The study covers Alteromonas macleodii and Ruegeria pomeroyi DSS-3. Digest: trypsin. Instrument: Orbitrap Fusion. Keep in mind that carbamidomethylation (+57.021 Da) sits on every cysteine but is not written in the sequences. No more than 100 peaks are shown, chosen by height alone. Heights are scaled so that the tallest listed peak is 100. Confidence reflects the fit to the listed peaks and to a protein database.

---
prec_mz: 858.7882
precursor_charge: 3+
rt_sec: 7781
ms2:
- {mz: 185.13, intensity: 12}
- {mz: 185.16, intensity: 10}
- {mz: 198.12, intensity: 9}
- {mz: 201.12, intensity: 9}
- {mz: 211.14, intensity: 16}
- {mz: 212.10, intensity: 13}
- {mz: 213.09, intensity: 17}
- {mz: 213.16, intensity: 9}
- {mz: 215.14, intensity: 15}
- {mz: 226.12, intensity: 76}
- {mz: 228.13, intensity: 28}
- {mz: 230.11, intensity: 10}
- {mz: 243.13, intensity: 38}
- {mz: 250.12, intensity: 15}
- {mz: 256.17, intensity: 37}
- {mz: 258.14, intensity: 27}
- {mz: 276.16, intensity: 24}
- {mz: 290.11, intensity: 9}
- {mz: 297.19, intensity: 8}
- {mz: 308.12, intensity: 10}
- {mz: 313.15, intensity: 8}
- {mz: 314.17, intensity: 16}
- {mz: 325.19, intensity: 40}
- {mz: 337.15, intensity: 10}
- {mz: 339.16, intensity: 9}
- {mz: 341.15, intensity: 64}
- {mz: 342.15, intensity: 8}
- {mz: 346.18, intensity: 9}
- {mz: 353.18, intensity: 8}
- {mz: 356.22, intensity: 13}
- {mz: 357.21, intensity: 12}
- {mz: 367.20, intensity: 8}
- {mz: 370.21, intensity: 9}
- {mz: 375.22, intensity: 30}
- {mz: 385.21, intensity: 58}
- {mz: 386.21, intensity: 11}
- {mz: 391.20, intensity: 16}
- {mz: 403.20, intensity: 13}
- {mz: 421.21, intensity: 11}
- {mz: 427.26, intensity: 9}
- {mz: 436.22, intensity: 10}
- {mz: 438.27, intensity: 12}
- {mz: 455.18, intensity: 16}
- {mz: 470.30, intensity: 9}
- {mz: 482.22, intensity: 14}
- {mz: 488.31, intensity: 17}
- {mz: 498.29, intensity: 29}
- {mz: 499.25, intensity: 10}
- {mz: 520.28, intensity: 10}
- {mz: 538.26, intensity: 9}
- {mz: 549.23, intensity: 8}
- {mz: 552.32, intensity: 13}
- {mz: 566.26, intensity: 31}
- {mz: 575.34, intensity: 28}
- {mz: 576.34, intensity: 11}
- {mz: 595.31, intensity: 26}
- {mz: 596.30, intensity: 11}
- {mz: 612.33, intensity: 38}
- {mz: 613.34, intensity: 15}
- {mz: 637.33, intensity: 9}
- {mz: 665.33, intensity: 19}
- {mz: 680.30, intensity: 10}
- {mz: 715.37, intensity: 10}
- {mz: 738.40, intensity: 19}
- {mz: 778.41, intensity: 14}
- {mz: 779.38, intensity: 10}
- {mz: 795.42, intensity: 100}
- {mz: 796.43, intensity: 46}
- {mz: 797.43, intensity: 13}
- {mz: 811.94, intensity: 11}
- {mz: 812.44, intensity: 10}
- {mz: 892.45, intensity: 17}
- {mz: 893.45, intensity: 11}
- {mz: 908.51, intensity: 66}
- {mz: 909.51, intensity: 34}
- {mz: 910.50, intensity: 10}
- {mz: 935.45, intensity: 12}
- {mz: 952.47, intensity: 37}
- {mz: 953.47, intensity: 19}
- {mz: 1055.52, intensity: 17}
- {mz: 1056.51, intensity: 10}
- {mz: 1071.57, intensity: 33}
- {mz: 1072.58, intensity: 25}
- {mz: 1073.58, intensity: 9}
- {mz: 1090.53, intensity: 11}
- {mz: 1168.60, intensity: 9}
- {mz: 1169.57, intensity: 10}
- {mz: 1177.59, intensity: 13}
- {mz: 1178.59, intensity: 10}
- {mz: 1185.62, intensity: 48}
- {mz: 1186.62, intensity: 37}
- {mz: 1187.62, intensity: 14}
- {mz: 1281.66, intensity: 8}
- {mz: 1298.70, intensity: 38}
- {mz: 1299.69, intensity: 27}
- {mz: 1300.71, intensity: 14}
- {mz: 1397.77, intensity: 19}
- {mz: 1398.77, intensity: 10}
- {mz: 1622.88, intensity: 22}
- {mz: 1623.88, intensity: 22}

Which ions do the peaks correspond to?
276.16 y2+
375.22 y3+
488.31 y4+
575.34 y5+
738.40 y6+
795.42 y7+
908.51 y8+
1071.57 y9+
1185.62 y10+
1298.70 y11+
1397.77 y12+
1622.88 y14+
811.94 y14++
256.17 b3+
385.21 b4+
498.29 b5+
612.33 b6+
952.47 b9+
1177.59 b11+
258.14 y2-H2O+
357.21 y3-H2O+
470.30 y4-H2O+
1168.60 y10-NH3+
1281.66 y11-NH3+
367.20 b4-H2O+
595.31 b6-NH3+
935.45 b9-NH3+
185.13 AL internal
185.16 VL-CO internal
198.12 QP-CO internal
201.12 SL internal
212.10 NP internal
213.09 PD internal
213.16 VL internal
215.14 LE-CO internal
226.12 QP internal
228.13 LN internal
243.13 LE internal
290.11 GYS-H2O internal
308.12 GYS internal
314.17 ALE internal
325.19 LNP internal
341.15 PDQ internal
356.22 LEL internal
391.20 LNY internal
421.21 LGYS internal
427.26 ALEL internal
438.27 PQVL internal
552.32 PQVLN internal
566.26 PDQPQ internal
665.33 PDQPQV internal
715.37 PQVLNY internal
342.15 PDQ internal 13C
386.21 b4+ 13C
576.34 y5+ 13C
613.34 b6+ 13C
796.43 y7+ 13C
797.43 y7+ 13C2
909.51 y8+ 13C
953.47 b9+ 13C
1072.58 y9+ 13C
1073.58 y9+ 13C2
1178.59 b11+ 13C
1186.62 y10+ 13C
1187.62 y10+ 13C2
1398.77 y12+ 13C
1623.88 y14+ 13C

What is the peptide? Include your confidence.
1. AALELNPDQPQVLNYLGYSLVEK [secure, 99%]

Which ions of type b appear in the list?
b3, b4, b5, b6, b9 and b11.

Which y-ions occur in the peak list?
y2, y3, y4, y5, y6, y7, y8, y9, y10, y11, y12 and y14.

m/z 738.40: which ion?
The peak at m/z 738.40 comes from y6+, that is, the last 6 residues (YSLVEK), charge 1+.